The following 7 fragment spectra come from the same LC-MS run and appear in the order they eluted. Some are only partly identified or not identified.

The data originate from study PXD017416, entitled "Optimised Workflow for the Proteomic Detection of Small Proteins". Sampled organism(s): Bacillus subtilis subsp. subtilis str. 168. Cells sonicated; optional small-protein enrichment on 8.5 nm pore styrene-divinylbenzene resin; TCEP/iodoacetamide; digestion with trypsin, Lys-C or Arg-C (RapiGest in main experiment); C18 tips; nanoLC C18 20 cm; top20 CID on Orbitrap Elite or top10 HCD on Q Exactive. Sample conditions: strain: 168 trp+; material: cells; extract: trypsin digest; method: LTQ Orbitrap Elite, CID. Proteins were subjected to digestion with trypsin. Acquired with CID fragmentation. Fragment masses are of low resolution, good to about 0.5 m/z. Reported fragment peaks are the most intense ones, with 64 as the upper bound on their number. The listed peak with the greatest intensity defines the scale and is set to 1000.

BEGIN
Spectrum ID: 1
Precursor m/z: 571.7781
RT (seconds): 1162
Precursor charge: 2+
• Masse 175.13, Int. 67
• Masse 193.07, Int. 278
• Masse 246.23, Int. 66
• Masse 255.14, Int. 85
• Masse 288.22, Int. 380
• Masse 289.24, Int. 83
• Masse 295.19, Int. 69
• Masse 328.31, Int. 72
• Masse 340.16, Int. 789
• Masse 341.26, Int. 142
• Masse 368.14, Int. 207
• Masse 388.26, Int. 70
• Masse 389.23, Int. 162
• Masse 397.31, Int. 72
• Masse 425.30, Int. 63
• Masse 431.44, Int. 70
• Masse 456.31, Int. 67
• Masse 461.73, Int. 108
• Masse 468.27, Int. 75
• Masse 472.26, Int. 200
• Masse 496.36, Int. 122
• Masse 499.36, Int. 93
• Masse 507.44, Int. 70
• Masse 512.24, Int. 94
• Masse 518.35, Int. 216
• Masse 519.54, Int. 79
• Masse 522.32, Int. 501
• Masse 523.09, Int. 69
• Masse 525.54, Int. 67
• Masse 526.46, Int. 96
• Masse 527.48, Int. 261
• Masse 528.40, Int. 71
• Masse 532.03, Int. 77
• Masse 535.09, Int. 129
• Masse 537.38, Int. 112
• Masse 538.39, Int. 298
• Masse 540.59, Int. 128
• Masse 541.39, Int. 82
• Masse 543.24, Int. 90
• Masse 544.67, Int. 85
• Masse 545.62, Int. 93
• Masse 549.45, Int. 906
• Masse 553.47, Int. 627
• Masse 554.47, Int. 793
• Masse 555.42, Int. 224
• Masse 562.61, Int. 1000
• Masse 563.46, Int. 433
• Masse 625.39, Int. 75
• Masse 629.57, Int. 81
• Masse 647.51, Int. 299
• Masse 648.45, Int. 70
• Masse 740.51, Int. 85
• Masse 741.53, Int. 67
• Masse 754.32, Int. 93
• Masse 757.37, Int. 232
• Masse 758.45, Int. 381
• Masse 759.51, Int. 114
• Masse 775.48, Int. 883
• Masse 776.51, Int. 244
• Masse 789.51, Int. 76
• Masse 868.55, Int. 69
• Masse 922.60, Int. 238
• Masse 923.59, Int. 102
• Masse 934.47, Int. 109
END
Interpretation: [Carbamidomethyl]-YFQEENKK, 85%
Molecular formula: C51H75N13O17; Precursor error: +1.1 ppm; Explained intensity: 41%; Backbone bonds with an ion: 6 of 7; Source protein: Inosine-5'-monophosphate dehydrogenase (guaB, P21879); Neutral mass: 1141.542 Da
Peak assignments: 562.61: parent-H2O 2+, 775.48: y(6), 340.16: a(2), 647.51: y(5), 193.07: a(1), 776.51: y(6) M+1, 922.60: y(7), 757.37: y(6)-H2O, 518.35: y(4), 368.14: b(2), 389.23: y(3), 496.36: b(3), 461.73: y(7) 2+, 923.59: y(7) M+1, 754.32: b(5), 519.54: y(4) M+1, 625.39: b(4), 468.27: a(3), 648.45: y(5) M+1, 388.26: y(6) 2+, 868.55: b(6)

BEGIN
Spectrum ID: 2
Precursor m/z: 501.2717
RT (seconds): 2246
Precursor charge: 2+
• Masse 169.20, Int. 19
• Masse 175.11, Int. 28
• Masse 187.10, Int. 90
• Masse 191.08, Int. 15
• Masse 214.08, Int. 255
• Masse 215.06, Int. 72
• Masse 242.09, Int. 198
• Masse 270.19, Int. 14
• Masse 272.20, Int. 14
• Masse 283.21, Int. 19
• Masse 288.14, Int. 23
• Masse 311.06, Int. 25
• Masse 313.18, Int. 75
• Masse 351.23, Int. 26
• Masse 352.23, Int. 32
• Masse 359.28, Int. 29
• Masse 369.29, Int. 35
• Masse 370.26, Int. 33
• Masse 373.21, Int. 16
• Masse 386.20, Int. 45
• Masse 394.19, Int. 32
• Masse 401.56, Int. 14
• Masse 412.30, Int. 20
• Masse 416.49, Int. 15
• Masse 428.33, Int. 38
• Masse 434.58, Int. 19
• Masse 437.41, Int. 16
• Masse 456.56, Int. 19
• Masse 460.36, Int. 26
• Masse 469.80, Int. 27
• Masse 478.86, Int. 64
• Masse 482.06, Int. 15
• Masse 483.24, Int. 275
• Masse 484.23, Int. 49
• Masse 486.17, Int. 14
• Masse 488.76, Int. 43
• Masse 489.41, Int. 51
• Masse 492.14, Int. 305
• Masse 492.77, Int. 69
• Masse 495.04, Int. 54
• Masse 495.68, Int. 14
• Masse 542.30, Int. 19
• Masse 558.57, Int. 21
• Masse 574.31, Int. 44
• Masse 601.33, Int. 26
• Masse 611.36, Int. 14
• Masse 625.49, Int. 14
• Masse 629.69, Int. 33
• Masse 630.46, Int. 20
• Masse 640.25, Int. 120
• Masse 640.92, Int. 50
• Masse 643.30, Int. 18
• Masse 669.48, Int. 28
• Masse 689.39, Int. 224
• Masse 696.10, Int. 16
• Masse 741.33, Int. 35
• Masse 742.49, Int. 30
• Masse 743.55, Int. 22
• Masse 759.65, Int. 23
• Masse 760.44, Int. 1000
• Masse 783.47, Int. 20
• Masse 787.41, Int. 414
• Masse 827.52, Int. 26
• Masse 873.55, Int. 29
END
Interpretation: [Carbamidomethyl]-ALADNTALR, 80%
Neutral mass: 1000.529 Da
Peak assignments: 760.44: y(7), 492.14: parent-H2O 2+, 214.08: a(2), 689.39: y(6), 242.09: b(2), 313.18: b(3), 574.31: y(5), 873.55: y(8), 359.28: y(3), 175.11: y(1), 460.36: y(4), 827.52: b(8), 288.14: y(2), 542.30: b(5), 643.30: b(6)

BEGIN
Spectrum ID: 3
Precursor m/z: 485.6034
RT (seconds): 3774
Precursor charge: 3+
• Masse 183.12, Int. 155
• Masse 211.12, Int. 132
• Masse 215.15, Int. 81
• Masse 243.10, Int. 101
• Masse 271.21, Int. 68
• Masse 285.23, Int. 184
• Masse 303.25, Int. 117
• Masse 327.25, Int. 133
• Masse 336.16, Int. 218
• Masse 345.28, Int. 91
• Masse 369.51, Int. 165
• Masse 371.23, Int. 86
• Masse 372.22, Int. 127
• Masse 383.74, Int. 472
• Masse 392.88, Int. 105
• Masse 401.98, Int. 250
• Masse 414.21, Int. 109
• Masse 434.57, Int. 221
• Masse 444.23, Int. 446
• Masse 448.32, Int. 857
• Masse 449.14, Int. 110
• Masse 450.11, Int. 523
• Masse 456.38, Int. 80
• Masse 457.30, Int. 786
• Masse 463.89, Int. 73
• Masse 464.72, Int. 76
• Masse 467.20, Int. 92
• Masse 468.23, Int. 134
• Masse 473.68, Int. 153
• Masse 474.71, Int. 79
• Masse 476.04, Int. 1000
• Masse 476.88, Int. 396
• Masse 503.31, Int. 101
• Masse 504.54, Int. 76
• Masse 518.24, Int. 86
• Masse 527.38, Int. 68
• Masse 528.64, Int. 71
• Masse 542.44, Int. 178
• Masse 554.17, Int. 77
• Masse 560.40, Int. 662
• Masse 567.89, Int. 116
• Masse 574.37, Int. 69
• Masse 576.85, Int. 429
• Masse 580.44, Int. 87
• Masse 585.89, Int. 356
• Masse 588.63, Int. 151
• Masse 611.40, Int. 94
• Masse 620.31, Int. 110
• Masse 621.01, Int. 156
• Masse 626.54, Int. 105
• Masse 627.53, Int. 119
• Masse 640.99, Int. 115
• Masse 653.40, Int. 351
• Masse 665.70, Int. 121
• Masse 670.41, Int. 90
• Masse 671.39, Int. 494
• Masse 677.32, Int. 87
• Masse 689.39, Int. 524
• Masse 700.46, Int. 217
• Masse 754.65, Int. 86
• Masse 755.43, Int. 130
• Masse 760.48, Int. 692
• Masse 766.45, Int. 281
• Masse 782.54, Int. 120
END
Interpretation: [Carbamidomethyl]-VKPGDVLEGTVQR, 55% or VK[Carbamidomethyl]PGDVLEGTVQR, 10%
Neutral mass: 1453.788 Da
Peak assignments under the best match: 448.32: b(8) 2+, 560.40: y(5), 689.39: y(6), 383.74: b(7) 2+, 576.85: b(11) 2+, 585.89: y(11) 2+, 653.40: b(6), 766.45: b(7), 401.98: y(7) 2+, 285.23: b(2), 327.25: b(6) 2+, 303.25: y(2), 640.99: b(12) 2+ or y(12)-H2O 2+, 503.31: y(4), 345.28: y(6) 2+, 527.38: b(10) 2+

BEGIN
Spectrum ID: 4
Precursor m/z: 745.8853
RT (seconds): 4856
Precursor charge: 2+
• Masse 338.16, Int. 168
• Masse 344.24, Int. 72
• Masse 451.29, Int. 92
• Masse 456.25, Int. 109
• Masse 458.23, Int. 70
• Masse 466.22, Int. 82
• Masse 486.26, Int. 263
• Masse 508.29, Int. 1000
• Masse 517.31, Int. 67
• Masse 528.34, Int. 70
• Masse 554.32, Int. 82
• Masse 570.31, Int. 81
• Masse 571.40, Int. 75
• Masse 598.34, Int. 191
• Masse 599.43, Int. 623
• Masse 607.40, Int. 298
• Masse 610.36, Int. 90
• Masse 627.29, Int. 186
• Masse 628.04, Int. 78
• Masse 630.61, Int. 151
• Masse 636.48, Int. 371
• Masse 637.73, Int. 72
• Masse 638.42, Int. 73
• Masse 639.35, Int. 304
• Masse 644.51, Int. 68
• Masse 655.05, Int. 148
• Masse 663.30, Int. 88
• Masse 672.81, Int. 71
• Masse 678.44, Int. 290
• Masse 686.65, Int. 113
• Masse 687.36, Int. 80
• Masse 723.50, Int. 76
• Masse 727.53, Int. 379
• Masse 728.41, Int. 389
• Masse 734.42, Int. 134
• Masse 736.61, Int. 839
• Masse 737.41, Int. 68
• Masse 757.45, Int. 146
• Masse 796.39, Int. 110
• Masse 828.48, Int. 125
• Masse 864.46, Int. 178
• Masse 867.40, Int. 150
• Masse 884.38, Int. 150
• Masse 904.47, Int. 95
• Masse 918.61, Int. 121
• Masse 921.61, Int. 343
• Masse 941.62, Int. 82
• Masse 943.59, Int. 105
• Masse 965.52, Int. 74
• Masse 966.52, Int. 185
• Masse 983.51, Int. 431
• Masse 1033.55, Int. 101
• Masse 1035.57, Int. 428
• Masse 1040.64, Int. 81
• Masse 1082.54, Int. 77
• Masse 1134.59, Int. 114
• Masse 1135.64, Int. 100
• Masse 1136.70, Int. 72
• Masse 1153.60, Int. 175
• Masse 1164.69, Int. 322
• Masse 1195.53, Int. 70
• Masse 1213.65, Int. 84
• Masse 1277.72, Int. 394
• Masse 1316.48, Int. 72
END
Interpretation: [Carbamidomethyl]-GVLENGGEAVGLYR, 65%
Neutral mass: 1489.756 Da
Peak assignments: 508.29: y(4), 736.61: parent-H2O 2+, 983.51: b(10), 1035.57: y(10), 1277.72: y(12), 921.61: y(9), 1164.69: y(11), 639.35: y(12) 2+, 607.40: y(5), 678.44: y(6), 627.29: b(6), 966.52: b(10)-NH3, 864.46: y(8), 1153.60: b(12), 338.16: y(2), 884.38: b(9), 867.40: b(9)-NH3, 796.39: b(8)-NH3, 456.25: b(4), 904.47: y(9)-NH3, 451.29: y(3), 610.36: b(6)-NH3, 1040.64: b(11), 570.31: b(5), 965.52: b(10)-H2O

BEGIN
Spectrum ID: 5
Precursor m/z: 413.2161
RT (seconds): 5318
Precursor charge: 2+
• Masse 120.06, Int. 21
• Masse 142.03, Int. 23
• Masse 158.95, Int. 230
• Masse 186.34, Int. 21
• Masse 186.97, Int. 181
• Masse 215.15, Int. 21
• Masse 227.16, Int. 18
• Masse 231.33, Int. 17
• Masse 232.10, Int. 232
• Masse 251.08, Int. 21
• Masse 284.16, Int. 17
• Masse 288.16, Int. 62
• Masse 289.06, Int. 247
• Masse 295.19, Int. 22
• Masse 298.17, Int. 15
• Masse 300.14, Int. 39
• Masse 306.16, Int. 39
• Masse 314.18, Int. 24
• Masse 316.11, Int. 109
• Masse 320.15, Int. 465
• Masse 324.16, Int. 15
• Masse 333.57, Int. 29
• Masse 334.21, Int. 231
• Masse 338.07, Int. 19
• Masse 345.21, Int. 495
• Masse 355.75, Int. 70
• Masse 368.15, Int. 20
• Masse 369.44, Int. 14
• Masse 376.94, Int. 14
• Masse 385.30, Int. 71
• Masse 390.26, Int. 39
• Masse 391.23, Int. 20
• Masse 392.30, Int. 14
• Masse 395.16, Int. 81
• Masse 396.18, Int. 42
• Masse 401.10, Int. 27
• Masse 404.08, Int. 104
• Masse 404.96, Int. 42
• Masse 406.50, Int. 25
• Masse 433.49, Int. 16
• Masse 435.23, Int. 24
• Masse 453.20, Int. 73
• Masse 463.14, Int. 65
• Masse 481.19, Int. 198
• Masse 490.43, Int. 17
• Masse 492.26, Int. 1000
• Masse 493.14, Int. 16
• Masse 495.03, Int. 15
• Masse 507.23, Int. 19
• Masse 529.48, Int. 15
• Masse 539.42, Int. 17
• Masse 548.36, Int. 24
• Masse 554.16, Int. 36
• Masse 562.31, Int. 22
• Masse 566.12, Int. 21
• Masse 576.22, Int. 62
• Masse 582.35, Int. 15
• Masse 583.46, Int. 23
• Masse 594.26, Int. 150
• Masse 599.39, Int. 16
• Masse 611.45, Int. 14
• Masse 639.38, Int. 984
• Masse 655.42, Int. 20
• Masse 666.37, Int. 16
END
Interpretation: N[Deamidated]AFFIGR, 99%
Molecular formula: C39H56N10O10; Precursor error: -0.5 ppm; Explained intensity: 77%; Backbone bonds with an ion: 4 of 6; Source protein: Glutamine--fructose-6-phosphate aminotransferase [isomerizing] (glmS, P0CI73); Neutral mass: 824.418 Da
Peak assignments: 492.26: y(4), 639.38: y(5), 345.21: y(3), 320.15: y(5) 2+, 232.10: y(2), 334.21: b(3), 158.95: a(2), 481.19: b(4), 186.97: b(2), 594.26: b(5), 316.11: b(3)-H2O, 404.08: parent-H2O 2+, 453.20: a(4), 463.14: b(4)-H2O, 576.22: b(5)-H2O, 306.16: a(3), 215.15: y(2)-NH3, 120.06: Imm-F, 493.14: y(4) M+1

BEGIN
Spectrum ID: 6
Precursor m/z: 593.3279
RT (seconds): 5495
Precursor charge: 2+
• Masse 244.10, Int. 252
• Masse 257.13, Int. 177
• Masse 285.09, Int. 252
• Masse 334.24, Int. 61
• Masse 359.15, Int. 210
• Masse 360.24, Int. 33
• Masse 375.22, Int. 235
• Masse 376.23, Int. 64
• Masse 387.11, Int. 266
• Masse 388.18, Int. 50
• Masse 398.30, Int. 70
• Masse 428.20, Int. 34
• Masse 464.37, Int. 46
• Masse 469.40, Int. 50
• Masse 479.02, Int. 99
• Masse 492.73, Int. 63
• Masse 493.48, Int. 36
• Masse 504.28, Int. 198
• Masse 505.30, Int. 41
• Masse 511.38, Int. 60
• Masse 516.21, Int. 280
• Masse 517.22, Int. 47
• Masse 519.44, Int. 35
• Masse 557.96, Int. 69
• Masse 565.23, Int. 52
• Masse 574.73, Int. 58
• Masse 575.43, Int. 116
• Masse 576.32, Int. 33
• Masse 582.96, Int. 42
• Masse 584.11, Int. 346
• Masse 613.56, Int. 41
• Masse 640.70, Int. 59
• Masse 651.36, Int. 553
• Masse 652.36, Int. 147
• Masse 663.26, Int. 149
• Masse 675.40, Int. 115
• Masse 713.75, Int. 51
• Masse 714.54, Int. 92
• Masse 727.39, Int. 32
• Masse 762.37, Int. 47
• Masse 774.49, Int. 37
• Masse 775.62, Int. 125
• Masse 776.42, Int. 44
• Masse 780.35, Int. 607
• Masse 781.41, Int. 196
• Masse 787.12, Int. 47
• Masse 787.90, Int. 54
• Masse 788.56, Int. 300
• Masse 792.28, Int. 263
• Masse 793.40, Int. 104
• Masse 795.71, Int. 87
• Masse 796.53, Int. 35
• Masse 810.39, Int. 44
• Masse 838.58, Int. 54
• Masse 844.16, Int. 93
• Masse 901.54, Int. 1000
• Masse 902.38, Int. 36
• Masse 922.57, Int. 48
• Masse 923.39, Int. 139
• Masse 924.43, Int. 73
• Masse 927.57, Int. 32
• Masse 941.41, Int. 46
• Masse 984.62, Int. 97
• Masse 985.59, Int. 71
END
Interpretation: no peptide assigned
Neutral mass: 1184.641 Da

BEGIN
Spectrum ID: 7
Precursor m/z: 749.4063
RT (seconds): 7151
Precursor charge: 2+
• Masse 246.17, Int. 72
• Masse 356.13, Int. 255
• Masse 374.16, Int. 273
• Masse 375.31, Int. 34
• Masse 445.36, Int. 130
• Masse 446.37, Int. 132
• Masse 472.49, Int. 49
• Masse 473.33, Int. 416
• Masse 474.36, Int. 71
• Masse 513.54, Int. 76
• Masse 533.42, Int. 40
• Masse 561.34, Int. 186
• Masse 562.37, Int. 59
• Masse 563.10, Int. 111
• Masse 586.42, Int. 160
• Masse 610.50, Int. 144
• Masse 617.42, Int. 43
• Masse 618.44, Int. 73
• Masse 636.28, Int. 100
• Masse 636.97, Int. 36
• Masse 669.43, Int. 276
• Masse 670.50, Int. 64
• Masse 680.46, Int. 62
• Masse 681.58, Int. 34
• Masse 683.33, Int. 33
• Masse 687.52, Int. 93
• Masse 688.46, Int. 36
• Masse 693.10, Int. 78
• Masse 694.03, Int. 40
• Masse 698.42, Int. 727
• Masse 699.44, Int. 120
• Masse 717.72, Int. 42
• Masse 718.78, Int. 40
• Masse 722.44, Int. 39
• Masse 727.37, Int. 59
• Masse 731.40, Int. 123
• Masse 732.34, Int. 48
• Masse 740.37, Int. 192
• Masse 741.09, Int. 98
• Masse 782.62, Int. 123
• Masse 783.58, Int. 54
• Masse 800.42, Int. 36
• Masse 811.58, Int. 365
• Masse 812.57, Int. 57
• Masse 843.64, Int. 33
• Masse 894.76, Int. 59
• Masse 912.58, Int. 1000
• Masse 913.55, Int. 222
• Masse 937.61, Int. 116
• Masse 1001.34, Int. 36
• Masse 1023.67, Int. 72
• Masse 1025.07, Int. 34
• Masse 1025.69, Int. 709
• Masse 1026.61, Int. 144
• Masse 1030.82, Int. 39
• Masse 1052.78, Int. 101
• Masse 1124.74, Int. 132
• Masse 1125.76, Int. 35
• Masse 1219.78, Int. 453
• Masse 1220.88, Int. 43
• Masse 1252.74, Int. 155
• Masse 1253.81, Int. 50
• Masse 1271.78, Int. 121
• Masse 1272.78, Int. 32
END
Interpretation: [Delta:H(2)C(2)]-ISFVITIHDAEAR, 85%
Precursor error: -0.5 ppm; Explained intensity: 74%; Backbone bonds with an ion: 10 of 12; Source protein: General stress protein 16U (yceD, P80875); Neutral mass: 1496.798 Da
Peak assignments: 912.58: y(8), 698.42: y(6), 1025.69: y(9), 473.33: b(4), 811.58: y(7), 669.43: b(6)-H2O, 374.16: b(3), 913.55: y(8) M+1, 740.37: parent-H2O 2+, 561.34: y(5), 586.42: b(5), 1252.74: b(11), 1026.61: y(9) M+1, 446.37: y(4), 1124.74: y(10), 445.36: a(4), 782.62: b(7)-H2O, 1271.78: y(11), 699.44: y(6) M+1, 937.61: b(8), 563.10: y(10) 2+, 1052.78: b(9), 636.28: y(11) 2+, 687.52: b(6), 513.54: y(9) 2+, 246.17: y(2), 474.36: b(4) M+1, 562.37: y(5) M+1, 812.57: y(7) M+1, 688.46: b(6) M+1, 1125.76: y(10) M+1, 375.31: y(3), 1272.78: y(11) M+1